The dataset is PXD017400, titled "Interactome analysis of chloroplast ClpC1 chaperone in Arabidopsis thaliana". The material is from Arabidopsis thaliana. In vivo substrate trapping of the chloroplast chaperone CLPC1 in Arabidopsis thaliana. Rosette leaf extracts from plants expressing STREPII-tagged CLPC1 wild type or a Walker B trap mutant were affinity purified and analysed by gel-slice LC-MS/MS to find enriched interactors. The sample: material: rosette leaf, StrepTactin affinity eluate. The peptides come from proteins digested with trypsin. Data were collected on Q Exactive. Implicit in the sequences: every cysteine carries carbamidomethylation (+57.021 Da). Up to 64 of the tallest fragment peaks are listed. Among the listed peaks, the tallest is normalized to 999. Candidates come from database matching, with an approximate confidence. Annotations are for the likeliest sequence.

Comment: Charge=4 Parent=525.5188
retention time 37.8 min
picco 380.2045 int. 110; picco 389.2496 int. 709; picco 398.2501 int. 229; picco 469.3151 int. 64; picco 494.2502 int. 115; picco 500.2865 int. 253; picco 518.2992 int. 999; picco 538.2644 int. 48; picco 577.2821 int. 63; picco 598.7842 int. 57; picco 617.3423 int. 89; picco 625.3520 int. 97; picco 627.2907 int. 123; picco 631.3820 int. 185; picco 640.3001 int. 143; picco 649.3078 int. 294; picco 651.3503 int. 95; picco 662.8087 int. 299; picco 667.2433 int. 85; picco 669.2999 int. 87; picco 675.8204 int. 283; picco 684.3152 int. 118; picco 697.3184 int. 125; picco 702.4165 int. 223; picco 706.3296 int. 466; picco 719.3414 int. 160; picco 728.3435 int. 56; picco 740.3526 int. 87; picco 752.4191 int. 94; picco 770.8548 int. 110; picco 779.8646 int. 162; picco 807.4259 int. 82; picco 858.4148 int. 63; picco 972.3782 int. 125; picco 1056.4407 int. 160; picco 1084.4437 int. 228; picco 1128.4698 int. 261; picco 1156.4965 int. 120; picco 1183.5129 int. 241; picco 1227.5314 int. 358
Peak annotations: 389.25 = y3 +ITR | 518.30 = y4 +E | 631.38 = y5 +L | 702.42 = y6 +A | 598.78 = y10^2 | 649.31 = y11^2 +T | 728.34 = y13^2 +SA | 500.29 = y4-H2O | 640.30 = y11-H2O^2 | 675.82 = y12-H2O^2 | 719.34 = y13-H2O^2
Sequence: IQVGVFSATM[Oxidation]PPEALEITR with an aluminium ion in place of three protons (+23.958 Da) (unlocalised) [0.40]